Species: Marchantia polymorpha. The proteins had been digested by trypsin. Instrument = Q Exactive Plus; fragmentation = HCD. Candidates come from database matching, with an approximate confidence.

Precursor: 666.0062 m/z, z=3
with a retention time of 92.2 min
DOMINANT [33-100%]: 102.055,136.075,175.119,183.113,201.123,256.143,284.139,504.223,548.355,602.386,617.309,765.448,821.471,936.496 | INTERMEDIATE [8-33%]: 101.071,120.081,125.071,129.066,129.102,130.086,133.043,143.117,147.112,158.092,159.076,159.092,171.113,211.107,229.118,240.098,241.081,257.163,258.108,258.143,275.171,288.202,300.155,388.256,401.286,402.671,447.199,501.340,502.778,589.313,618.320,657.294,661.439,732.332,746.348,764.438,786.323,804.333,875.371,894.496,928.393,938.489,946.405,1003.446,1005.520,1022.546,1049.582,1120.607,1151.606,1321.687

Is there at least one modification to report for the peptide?
No, nothing to report.

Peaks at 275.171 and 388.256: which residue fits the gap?
Observed 113.085, residue mass 113.084, matched to leucine or isoleucine (L/I).

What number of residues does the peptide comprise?
A total of 16 residues.

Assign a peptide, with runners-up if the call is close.
EVPWYGIEQEYTLLQK (firm)

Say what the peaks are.
101.071 [imm. Q], 102.055 [a1], 129.102 [y1-H2O], 130.086 [y1-NH3], 136.075 [imm. Y], 147.112 [y1], 159.092 [imm. W], 201.123 [a2], 211.107 [b2-H2O], 229.118 [b2], 258.143 [y2-NH3], 275.171 [y2], 300.155 [internal GIE], 388.256 [y3], 447.199 [internal PWY], 501.340 [y4], 502.778 [y8-H2O 2+], 504.223 [internal PWYG], 602.386 [y5], 617.309 [internal PWYGI], 657.294 [b5-H2O], 732.332 [b6], 746.348 [internal PWYGIE], 765.448 [y6], 894.496 [y7], 1005.520 [y8-NH3], 1022.546 [y8], 1151.606 [y9], 1321.687 [y11]